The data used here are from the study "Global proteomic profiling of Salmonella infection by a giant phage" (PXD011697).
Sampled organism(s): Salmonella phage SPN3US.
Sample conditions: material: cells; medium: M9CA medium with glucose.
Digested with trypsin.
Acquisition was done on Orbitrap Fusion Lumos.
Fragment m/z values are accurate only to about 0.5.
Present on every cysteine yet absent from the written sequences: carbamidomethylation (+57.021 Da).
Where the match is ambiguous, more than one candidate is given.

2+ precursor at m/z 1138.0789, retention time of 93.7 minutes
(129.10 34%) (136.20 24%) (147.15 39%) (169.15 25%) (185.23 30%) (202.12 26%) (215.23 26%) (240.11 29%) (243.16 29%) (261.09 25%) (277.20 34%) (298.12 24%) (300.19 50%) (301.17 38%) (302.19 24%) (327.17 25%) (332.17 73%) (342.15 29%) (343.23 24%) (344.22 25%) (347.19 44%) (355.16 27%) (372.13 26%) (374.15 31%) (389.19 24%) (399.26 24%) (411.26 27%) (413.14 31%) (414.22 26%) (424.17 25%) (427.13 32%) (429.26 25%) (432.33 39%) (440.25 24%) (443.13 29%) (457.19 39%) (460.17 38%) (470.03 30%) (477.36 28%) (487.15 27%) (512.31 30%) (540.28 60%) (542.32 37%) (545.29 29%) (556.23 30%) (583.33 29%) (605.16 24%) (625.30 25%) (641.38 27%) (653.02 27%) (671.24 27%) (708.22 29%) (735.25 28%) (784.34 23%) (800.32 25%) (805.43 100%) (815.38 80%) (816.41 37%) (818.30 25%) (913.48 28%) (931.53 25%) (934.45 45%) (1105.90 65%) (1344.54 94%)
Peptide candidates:
- IW(diox)QQDDLPAELEPYISVVK (85%)
Modifications: dioxidation on W2; Elemental formula: C104H159N23O34; Calculated mass: 2274.1420 Da; Error: +0.6 ppm; Bonds covered: 9 of 18; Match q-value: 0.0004; Measured neutral mass: 2274.143 Da; Residues whose order the peaks leave open: I1-W2, Q4-D6, P8-L11, P13-Y14, S16-V18
Identified fragments:
| m/z | ion |
|---|---|
| 147.15 | y1 |
| 432.33 | y4 |
| 545.29 | y5 |
| 805.43 | y7 |
| 934.45 | y8 |
| 1344.54 | y12 |
| 332.17 | b2 |
| 460.17 | b3 |
| 818.30 | b6 |
| 129.10 | y1-H2O |
| 327.17 | y3-H2O |
| 443.13 | b3-NH3 |
| 800.32 | b6-H2O |
| 913.48 | b7-H2O |